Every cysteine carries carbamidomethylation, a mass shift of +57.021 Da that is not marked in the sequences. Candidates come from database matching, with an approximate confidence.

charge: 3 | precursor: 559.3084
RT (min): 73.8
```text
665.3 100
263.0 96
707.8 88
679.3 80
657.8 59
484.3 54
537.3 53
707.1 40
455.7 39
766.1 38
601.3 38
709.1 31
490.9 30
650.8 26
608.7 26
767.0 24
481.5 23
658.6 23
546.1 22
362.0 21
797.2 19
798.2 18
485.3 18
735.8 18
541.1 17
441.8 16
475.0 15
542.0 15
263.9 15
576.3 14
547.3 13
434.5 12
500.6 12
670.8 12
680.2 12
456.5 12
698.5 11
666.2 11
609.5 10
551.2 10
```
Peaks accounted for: 263.0 (y2), 362.0 (y3), 475.0 (y4), 546.1 (y5), 709.1 (y6), 766.1 (y7), 541.1 (b6), 797.2 (b9), 455.7 (b10²⁺), 484.3 (b11²⁺), 601.3 (b13²⁺), 657.8 (b14²⁺), 707.8 (b15²⁺), 767.0 (y7 iso1)
Sequence: VLVTGAAGQIGYALVPM[Oxidation] (confidence 98%)
Modified residues: oxidation on M17
Monoisotopic mass: 1674.9015 Da
Mass error: +1.1 ppm
Matched intensity: 47%
Bonds covered: 8 of 16
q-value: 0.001
Neutral mass: 1674.903 Da
Termini: one end was not made by the enzyme

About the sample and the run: Protease for the digest: trypsin. MS2 fragmentation method: CID. Fragment tolerance: 0.5 m/z.